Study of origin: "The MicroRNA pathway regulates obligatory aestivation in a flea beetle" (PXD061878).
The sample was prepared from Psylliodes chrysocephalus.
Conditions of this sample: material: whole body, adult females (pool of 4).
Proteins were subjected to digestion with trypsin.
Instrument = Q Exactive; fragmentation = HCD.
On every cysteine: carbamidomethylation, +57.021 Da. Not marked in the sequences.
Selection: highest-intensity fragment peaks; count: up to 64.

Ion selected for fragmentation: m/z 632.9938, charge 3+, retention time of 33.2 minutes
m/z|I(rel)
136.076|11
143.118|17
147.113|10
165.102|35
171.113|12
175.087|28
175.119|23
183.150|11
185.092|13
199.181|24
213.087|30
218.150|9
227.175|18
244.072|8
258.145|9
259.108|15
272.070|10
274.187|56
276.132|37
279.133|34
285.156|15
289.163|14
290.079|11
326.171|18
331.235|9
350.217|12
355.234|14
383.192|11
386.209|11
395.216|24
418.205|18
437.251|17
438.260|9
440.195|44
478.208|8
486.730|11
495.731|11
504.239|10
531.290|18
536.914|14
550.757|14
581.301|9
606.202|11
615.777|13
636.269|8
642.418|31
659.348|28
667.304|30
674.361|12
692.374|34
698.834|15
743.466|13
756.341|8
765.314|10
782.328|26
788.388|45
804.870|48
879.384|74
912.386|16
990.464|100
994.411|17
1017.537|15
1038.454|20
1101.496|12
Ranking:
#1 AVNAAGPGDASNETPTIIAK, fairly high, 90%
Mods: none
Molecular formula: C80H133N23O30
Monoisotopic mass: 1895.9589 Da
Precursor error: +0.4 ppm
Bond coverage: 8 of 19
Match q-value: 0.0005
Protein's organism: Psylliodes chrysocephalus
Measured neutral mass: 1895.960 Da
Ion assignments: 147.11 (y(1)) | 218.15 (y(2)) | 331.24 (y(3)) | 642.42 (y(6)) | 743.47 (y(7)) | 171.11 (b(2)) | 285.16 (b(3)) | 581.30 (b(7)) | 143.12 (a(2))